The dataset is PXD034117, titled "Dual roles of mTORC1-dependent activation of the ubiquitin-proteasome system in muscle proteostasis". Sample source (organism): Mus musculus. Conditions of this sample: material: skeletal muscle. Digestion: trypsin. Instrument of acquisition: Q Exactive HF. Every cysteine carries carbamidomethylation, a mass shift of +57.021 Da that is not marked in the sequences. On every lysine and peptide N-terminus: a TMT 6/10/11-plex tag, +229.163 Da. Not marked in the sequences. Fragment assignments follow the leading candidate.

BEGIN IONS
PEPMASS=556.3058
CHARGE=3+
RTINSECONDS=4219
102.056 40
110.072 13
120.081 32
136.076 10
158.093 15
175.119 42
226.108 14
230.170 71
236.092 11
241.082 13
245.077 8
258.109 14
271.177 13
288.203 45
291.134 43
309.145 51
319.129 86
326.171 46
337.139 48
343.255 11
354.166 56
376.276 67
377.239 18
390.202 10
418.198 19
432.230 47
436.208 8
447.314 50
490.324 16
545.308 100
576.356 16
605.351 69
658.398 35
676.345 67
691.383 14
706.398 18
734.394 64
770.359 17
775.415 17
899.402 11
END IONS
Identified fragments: imm E (102.056) | imm F (120.081) | tag ion (230.170) | y1 (376.276) | b1 (377.239) | y2 (447.314) | b2 (490.324) | y3 (576.356) | b3 (605.351) | y4 (691.383) | a4 (706.398) | b4 (734.394)
Possible identities:
1. FLDELEDEAK, 99%
Mods: only the fixed ones
Chemical formula: C69[13C]8H121N13[15N]2O25
From protein: Cytochrome c oxidase assembly factor 3 homolog, mitochondrial (Coa3, Q9D2R6)
Protein's organism: Mus musculus
Precursor neutral mass: 1665.896 Da
Order taken from the database: L5-E6